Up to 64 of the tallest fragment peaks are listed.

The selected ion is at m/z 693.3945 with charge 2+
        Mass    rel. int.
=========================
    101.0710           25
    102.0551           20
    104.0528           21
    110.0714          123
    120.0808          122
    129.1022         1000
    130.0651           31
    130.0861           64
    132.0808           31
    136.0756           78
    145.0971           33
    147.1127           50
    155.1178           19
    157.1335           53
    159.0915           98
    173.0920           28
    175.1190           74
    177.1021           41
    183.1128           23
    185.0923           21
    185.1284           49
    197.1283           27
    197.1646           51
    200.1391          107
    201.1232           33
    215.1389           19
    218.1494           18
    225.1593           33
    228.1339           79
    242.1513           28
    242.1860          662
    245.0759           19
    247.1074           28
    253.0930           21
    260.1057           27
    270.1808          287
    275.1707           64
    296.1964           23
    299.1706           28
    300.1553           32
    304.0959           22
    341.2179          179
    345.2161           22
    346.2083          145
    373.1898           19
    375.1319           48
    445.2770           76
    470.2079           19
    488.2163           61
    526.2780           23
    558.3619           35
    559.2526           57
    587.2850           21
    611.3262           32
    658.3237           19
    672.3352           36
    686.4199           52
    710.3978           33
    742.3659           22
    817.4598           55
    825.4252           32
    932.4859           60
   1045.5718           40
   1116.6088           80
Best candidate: [Carbamidomethyl]-VLALDMGALVAGAK (70%)
Explained peaks: 104.0528 [M immonium], 129.1022 [a1], 130.0861 [y1-17], 147.1127 [y1], 157.1335 [internal-LA-28], 185.1284 [internal-LA], 200.1391 [y2-18], 201.1232 [y2-17], 218.1494 [y2], 228.1339 [internal-VAG], 242.1513 [internal-GAL], 242.1860 [a2], 260.1057 [internal-MGA], 270.1808 [b2], 275.1707 [y3], 299.1706 [internal-VAGA], 300.1553 [internal-ALD], 304.0959 [internal-DMG], 341.2179 [b3], 346.2083 [y4], 373.1898 [internal-MGAL], 375.1319 [internal-DMGA], 445.2770 [y5], 558.3619 [y6], 686.4199 [y8], 817.4598 [y9], 932.4859 [y10], 1045.5718 [y11], 1116.6088 [y12]

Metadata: The sample was obtained from Escherichia coli. The protein sample was treated with trypsin for digestion. Which instrument and fragmentation? Q Exactive and HCD.